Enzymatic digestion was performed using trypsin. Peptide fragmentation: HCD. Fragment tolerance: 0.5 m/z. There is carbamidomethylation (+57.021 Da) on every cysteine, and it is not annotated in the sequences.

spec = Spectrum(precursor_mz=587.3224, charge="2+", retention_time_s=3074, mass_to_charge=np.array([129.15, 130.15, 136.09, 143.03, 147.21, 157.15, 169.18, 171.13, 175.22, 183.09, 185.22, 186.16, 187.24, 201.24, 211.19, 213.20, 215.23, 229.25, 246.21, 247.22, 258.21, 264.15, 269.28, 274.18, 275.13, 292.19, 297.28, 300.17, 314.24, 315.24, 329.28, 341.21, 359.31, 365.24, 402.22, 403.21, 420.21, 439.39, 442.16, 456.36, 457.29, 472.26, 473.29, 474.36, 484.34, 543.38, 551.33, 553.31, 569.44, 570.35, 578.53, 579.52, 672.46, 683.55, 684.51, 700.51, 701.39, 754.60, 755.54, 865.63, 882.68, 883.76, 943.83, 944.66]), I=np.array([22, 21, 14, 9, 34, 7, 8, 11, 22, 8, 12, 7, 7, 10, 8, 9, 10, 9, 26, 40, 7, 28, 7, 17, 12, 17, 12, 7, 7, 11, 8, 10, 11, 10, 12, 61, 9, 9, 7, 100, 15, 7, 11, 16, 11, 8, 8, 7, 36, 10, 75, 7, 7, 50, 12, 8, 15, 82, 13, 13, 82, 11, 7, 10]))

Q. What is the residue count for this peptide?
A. Length: 10 residues.

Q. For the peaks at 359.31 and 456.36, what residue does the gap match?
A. The gap is 97.05, which matches proline (P), residue mass 97.05.

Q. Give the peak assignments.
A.
* 175.22 = y1+
* 246.21 = y2+
* 359.31 = y3+
* 456.36 = y4+
* 569.44 = y5+
* 683.55 = y6+
* 754.60 = y7+
* 882.68 = y8+
* 292.19 = b2+
* 420.21 = b3+
* 157.15 = y1-H2O+
* 341.21 = y3-H2O+
* 439.39 = y4-NH3+
* 274.18 = b2-H2O+
* 402.22 = b3-H2O+
* 403.21 = b3-NH3+
* 473.29 = b4-H2O+
* 474.36 = b4-NH3+
* 700.51 = b6-H2O+
* 701.39 = b6-NH3+
* 264.15 = a2+
* 578.53 = prec-H2O++
* 136.09 = imm(Y)
* 457.29 = y4+ isotope
* 570.35 = y5+ isotope
* 684.51 = y6+ isotope
* 755.54 = y7+ isotope
* 883.76 = y8+ isotope

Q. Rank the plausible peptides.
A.
1. QYQANIPLAR: 0.99

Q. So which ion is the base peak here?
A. m/z 456.36: y4+, the last 4 residues (PLAR), charge 1+.